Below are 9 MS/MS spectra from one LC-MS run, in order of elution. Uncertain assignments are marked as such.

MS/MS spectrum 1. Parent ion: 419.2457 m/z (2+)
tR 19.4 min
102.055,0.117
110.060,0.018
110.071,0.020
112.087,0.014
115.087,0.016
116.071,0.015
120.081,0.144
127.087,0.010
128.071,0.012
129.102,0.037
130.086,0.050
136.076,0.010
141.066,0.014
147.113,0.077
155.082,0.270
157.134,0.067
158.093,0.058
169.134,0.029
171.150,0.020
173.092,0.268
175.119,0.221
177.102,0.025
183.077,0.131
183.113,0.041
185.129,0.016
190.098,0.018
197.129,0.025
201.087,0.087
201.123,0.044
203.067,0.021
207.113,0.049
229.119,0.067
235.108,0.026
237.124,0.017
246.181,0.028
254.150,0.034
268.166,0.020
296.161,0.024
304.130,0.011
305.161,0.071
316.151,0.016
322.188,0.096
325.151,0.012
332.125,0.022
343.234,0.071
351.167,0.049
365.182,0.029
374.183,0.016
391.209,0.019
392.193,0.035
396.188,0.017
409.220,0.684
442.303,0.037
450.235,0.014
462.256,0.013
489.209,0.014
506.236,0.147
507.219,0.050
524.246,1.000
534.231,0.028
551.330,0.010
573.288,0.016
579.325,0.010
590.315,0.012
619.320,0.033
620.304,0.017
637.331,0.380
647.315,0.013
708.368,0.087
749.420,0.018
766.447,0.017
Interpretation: AD(-h2o)LNVPVK
Estimated confidence: possible
Not ruled out: none
Measured neutral mass: 836.477 Da
Peak labels: y1 +K = 147.113, y2 +V = 246.181, y3 +P = 343.234, y4 +V = 442.303, y7 +D(-h2o)LN = 766.447, b4 = 396.188, y1-18 = 129.102, y1-17 = 130.086, y7-17 = 749.420, a2 = 141.066, a3 = 254.150

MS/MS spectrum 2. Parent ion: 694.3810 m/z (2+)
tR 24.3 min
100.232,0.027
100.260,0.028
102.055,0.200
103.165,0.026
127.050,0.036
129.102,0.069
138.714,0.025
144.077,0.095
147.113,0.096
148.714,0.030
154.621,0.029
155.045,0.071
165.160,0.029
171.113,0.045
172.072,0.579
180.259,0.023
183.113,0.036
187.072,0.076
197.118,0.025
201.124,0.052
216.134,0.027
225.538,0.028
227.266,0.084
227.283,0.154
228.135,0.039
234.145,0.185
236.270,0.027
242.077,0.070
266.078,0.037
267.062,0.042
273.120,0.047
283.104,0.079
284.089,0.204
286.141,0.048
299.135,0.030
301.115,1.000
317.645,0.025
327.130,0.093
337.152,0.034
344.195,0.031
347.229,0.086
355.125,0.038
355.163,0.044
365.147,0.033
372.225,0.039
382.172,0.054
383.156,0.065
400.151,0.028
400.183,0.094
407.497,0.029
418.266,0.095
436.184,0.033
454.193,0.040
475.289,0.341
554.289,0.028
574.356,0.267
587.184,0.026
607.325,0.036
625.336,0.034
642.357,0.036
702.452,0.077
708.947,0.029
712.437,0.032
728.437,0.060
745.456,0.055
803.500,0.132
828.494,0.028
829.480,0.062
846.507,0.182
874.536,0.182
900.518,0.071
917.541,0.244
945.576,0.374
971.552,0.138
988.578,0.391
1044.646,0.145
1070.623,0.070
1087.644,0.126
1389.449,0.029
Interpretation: NGEVAATK(carb)VGALSK
Estimated confidence: probable
Not ruled out: none
Elemental formula: C58H102N18O21
Mass error: +0.5 ppm
Bond coverage: 12 of 13
Measured neutral mass: 1386.747 Da
Peak labels: y1 +K = 147.113, y2 +S = 234.145, y3 +L = 347.229, y4 +A = 418.266, y5 +G = 475.289, y6 +V = 574.356, y7 +K(carb) = 745.456, y8 +T = 846.507, y9 +A = 917.541, y10 +A = 988.578, y11 +V = 1087.644, b2 +NG = 172.072, b3 +E = 301.115, b4 +V = 400.183, y1-18 = 129.102, y2-18 = 216.134, y7-17 = 728.437, y8-18 = 828.494, y8-17 = 829.480, y9-17 = 900.518, y10-17 = 971.552, y11-17 = 1070.623, b2-17 = 155.045, b3-18 = 283.104, b3-17 = 284.089, b4-18 = 382.172, b4-17 = 383.156, b5-17 = 454.193, a2 = 144.077, a3 = 273.120, internal-VA = 171.113, internal-LS-18 = 183.113, internal-GE = 187.072, internal-LS = 201.124, internal-VGA = 228.135, internal-GEV = 286.141, internal-ATK(carb) = 344.195, internal-TK(carb)V = 372.225, Imm-E = 102.055

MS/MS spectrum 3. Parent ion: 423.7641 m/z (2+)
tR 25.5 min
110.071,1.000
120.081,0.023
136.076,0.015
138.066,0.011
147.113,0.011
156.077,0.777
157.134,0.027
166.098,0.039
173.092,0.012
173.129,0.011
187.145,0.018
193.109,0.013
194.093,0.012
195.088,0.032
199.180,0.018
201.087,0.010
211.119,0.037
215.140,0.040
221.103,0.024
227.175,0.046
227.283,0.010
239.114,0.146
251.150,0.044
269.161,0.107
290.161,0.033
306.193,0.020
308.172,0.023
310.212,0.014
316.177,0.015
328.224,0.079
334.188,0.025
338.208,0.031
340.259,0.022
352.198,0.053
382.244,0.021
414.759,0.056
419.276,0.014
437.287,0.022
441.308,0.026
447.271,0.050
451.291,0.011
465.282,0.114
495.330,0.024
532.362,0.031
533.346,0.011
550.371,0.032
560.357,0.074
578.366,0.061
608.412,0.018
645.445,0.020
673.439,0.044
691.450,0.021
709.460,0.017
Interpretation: HTLLLLH
Estimated confidence: confident
Not ruled out: none
Elemental formula: C40H67N11O9
Mass error: +1.6 ppm
Bond coverage: 6 of 6
Measured neutral mass: 845.514 Da
Peak labels: y1 +H = 156.077, y2 +L = 269.161, y3 +L = 382.244, y4 +L = 495.330, y5 +L = 608.412, y6 +T = 709.460, b2 +HT = 239.114, b3 +L = 352.198, b4 +L = 465.282, b5 +L = 578.366, b6 +L = 691.450, y1-18 = 138.066, y2-18 = 251.150, b2-18 = 221.103, b3-18 = 334.188, b4-18 = 447.271, b5-18 = 560.357, b6-18 = 673.439, a2 = 211.119, a4 = 437.287, a5 = 550.371, p-18^2 = 414.759, internal-TL-28 = 187.145, internal-LL-28 = 199.180, internal-TL = 215.140, internal-LL = 227.175, internal-TLL-18 = 310.212, internal-TLL = 328.224, internal-LLL = 340.259, internal-TLLL = 441.308, Imm-H = 110.071

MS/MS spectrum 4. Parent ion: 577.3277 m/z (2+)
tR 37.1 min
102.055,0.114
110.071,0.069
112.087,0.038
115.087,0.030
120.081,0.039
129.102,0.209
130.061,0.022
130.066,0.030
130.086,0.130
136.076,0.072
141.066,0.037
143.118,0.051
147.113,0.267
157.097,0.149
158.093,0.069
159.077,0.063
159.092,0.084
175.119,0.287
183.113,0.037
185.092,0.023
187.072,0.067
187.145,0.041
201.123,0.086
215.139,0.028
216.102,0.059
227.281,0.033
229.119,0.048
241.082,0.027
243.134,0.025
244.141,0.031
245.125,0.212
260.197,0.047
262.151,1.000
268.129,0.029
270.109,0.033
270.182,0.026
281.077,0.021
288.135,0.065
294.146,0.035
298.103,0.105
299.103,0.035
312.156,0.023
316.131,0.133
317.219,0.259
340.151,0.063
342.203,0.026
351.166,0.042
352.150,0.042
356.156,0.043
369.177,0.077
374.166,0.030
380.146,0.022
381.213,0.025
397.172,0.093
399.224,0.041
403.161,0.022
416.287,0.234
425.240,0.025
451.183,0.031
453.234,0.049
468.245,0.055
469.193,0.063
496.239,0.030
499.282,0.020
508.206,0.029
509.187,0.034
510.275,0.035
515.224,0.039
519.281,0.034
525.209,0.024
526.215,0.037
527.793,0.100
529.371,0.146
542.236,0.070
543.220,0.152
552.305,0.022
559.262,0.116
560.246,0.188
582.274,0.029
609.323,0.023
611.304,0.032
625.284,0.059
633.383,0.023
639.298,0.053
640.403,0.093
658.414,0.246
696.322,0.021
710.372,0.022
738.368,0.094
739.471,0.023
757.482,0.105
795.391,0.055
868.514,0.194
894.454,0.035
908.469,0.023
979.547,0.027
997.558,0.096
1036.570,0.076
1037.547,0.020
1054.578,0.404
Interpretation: VGEE(-h2o)VEIVGIK
Estimated confidence: likely
Not ruled out: VGE(-h2o)EVEIVGIK, unlikely
Measured neutral mass: 1152.641 Da
Peak labels for the leading candidate: y1 +K = 147.113, y2 +I = 260.197, y3 +G = 317.219, y4 +V = 416.287, y5 +I = 529.371, y6 +E = 658.414, y7 +V = 757.482, y8 +E(-h2o) = 868.514, y9 +E = 997.558, y9^2 = 499.282, y10 +G = 1054.578, y10^2 = 527.793, b2 +VG = 157.097, b4 +EE(-h2o) = 397.172, b5 +V = 496.239, b6 +E = 625.284, b7 +I = 738.368, b9 +VG = 894.454, y1-17 = 130.086, y6-18 = 640.403, y7-18 = 739.471, y9-18 = 979.547, y10-18 = 1036.570, y10-17 = 1037.547, y10-17^2 = 519.281, b3-18 = 268.129, a2 = 129.102, a4 = 369.177, a5 = 468.245, a7 = 710.372, internal-IVG = 270.182, internal-GEE(-h2o) = 298.103, internal-EE(-h2o)V = 340.151, internal-VEI = 342.203, internal-EIVG = 399.224, internal-E(-h2o)VEI = 453.234, internal-EE(-h2o)VE = 469.193, Imm-E = 102.055

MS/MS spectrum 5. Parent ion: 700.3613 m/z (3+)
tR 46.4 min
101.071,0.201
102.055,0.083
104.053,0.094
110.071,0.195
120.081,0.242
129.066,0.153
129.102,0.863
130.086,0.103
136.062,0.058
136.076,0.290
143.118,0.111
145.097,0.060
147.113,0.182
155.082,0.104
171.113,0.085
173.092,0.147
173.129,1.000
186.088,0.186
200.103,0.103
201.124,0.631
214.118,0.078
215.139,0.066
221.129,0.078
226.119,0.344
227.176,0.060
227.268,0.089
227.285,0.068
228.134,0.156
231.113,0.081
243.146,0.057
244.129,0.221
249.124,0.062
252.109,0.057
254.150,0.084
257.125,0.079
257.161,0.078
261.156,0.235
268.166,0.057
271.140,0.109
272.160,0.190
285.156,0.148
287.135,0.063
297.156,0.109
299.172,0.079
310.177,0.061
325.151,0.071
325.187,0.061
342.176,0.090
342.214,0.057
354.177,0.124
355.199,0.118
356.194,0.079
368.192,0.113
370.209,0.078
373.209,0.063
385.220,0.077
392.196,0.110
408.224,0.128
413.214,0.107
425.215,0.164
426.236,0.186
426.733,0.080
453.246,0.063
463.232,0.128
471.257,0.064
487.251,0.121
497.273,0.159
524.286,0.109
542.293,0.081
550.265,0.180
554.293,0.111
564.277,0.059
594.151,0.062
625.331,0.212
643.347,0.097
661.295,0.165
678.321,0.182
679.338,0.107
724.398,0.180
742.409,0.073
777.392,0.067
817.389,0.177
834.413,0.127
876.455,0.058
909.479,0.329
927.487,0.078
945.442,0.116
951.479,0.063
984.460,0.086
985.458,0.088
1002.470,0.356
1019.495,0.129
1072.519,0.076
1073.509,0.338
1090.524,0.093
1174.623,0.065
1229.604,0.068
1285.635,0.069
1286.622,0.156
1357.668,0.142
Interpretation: unidentified
Measured neutral mass: 2098.062 Da

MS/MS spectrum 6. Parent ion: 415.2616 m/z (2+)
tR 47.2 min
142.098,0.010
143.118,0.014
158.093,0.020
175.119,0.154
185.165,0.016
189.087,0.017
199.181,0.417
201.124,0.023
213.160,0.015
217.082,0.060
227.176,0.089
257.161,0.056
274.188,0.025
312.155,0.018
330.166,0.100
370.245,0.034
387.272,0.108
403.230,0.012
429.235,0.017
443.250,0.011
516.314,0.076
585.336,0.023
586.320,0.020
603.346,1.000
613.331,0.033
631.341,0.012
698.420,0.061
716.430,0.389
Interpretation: ILSELVR
Estimated confidence: confident
Not ruled out: none
Elemental formula: C37H68N10O11
Mass error: +2.1 ppm
Bond coverage: 6 of 6
Measured neutral mass: 828.509 Da
Peak labels: y1 +R = 175.119, y2 +V = 274.188, y3 +L = 387.272, y4 +E = 516.314, y5 +S = 603.346, y6 +L = 716.430, b2 +IL = 227.176, b4 +SE = 443.250, y1-17 = 158.093, y2-17 = 257.161, y3-17 = 370.245, y5-18 = 585.336, y5-17 = 586.320, y6-18 = 698.420, a2 = 199.181, internal-LV-28 = 185.165, internal-SE-28 = 189.087, internal-LS = 201.124, internal-LV = 213.160, internal-SE = 217.082, internal-LSE-18 = 312.155, internal-LSE = 330.166, internal-SELV = 429.235

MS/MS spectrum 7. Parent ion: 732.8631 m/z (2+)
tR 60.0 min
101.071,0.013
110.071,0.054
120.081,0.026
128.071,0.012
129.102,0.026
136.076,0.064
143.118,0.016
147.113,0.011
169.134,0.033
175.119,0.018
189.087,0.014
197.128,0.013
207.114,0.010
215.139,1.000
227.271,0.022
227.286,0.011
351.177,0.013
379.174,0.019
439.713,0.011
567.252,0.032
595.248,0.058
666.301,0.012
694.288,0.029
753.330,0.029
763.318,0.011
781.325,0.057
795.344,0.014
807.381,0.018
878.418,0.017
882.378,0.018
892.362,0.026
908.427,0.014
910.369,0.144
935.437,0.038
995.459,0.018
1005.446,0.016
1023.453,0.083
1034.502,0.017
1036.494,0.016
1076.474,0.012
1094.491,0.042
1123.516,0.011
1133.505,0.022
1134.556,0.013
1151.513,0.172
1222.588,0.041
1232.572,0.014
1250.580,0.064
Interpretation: DTPSGHWEIAGVPV
Estimated confidence: confident
Not ruled out: none
Elemental formula: C66H97N17O21
Mass error: +4.9 ppm
Bond coverage: 7 of 13
Measured neutral mass: 1463.712 Da
Peak labels: y2 +PV = 215.139, b6 = 595.248, b7 +W = 781.325, b8 +E = 910.369, b9 +I = 1023.453, b10 +A = 1094.491, b11 +G = 1151.513, b12 +V = 1250.580, y2-18 = 197.128, b7-18 = 763.318, b8-18 = 892.362, b9-18 = 1005.446, b10-18 = 1076.474, b11-18 = 1133.505, b11-18^2 = 567.252, b12-18 = 1232.572, a2 = 189.087, a7 = 753.330, a8 = 882.378, a9 = 995.459, a11 = 1123.516, a12 = 1222.588, internal-PSGH = 379.174, Imm-H = 110.071

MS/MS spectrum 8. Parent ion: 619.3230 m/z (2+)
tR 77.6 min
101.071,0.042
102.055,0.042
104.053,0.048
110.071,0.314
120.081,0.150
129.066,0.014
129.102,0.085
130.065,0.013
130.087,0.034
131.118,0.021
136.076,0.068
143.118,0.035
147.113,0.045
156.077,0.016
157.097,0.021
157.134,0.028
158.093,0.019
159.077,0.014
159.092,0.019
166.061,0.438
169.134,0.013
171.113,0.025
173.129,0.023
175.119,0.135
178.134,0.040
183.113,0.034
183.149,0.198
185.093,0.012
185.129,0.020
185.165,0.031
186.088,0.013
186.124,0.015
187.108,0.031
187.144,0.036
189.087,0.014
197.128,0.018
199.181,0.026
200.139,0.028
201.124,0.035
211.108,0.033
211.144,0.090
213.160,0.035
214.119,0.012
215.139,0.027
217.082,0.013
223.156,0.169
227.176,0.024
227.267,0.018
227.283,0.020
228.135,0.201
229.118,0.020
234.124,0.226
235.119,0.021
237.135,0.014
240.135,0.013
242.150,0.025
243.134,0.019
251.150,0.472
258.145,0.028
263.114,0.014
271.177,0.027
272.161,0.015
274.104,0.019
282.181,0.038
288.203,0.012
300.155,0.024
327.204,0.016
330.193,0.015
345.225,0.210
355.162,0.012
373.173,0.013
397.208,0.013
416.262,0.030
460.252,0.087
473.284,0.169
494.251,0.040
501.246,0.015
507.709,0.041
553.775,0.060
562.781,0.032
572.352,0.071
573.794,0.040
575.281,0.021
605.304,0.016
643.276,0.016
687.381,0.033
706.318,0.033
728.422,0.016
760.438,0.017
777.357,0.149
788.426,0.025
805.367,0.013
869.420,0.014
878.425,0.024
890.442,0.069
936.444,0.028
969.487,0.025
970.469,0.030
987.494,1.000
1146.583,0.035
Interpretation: IHPIAMDDGLR
Estimated confidence: confident
Not ruled out: none
Elemental formula: C53H88N16O16S
Mass error: +2.4 ppm
Bond coverage: 10 of 10
Measured neutral mass: 1236.631 Da
Peak labels: y1 +R = 175.119, y2 +L = 288.203, y3 +G = 345.225, y4 +D = 460.252, y5 +D = 575.281, y6 +M = 706.318, y7 +A = 777.357, y8 +I = 890.442, y9 +P = 987.494, y9^2 = 494.251, y10^2 +H = 562.781, b2 +IH = 251.150, y1-17 = 158.093, y2-17 = 271.177, y9-18 = 969.487, y9-17 = 970.469, y10-18^2 = 553.775, b3-18 = 330.193, a2 = 223.156, internal-GL-28 = 143.118, internal-IA-28 = 157.134, internal-GL = 171.113, internal-PI-28 = 183.149, internal-IA = 185.129, internal-PI = 211.144, internal-HP = 235.119, internal-PIA = 282.181, internal-PIAMDD = 643.276, Imm-M = 104.053, Imm-H = 110.071

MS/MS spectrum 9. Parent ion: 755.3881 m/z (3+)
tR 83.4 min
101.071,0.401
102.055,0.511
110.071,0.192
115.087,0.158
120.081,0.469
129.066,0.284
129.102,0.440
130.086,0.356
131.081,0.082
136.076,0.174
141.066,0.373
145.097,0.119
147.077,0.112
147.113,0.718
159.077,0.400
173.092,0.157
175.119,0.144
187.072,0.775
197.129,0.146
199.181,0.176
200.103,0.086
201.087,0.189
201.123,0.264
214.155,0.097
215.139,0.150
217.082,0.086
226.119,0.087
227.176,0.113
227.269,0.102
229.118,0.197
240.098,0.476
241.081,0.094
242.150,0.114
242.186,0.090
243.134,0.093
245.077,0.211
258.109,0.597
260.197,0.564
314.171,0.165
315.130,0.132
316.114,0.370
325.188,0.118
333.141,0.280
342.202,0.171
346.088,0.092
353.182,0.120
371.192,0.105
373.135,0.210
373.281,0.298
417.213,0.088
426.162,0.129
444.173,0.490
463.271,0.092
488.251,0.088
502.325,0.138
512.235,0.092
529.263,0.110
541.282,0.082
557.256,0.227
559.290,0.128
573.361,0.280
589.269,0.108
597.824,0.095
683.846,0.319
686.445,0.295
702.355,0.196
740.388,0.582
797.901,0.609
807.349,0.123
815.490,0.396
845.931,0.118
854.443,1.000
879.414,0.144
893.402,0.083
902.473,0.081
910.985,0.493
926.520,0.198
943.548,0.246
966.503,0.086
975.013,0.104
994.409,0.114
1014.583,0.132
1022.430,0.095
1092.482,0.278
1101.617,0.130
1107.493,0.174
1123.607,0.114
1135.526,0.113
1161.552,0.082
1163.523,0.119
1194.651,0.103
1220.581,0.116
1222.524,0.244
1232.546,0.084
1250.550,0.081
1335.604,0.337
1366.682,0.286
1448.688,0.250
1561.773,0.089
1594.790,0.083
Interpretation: ADEQILDIGDASAQELAEILK with a sodium ion in place of a proton (+21.982 Da); the site is not settled
Estimated confidence: probable
Not ruled out: none
Measured neutral mass: 2263.142 Da
Peak labels: y1 +K = 147.113, y2 +L = 260.197, y3 +I = 373.281, y4 +E = 502.325, y5 +A = 573.361, y6 +L = 686.445, y7 +E = 815.490, y8 +Q = 943.548, y9 +A = 1014.583, y10 +S = 1101.617, y13 +GD(na)A = 1366.682, y13^2 = 683.846, y14^2 +I = 740.388, y15 +D = 1594.790, y15^2 = 797.901, y16^2 +L = 854.443, y17^2 +I = 910.985, y18^2 +Q = 975.013, b2 +AD = 187.072, b3 +E = 316.114, b4 +Q = 444.173, b5 +I = 557.256, b10 = 1092.482, b11 +A = 1163.523, b12 +S = 1250.550, y1-18 = 129.102, y1-17 = 130.086, y2-18 = 242.186, y8-17 = 926.520, y8-18^2 = 463.271, y16-17^2 = 845.931, y17-17^2 = 902.473, y18-17^2 = 966.503, b4-18 = 426.162, b12-18 = 1232.546, a2 = 159.077, a5 = 529.263, a11 = 1135.526, internal-AE-28 = 173.092, internal-IL-28 = 199.181, internal-AQ = 200.103, internal-AE = 201.087, internal-LD-28 = 201.123, internal-QI-28 = 214.155, internal-EL-28 = 215.139, internal-DE-28 = 217.082, internal-IL = 227.176, internal-LD = 229.118, internal-EQ-18 = 240.098, internal-QI = 242.150, internal-EL = 243.134, internal-DE = 245.077, internal-EQ = 258.109, internal-ELA = 314.171, internal-ILD = 342.202, internal-EQI-18 = 353.182, internal-EQI = 371.192, internal-DEQ = 373.135, Imm-Q = 101.071, Imm-E = 102.055

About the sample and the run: Protease for the digest: trypsin. Peptides were fragmented with HCD.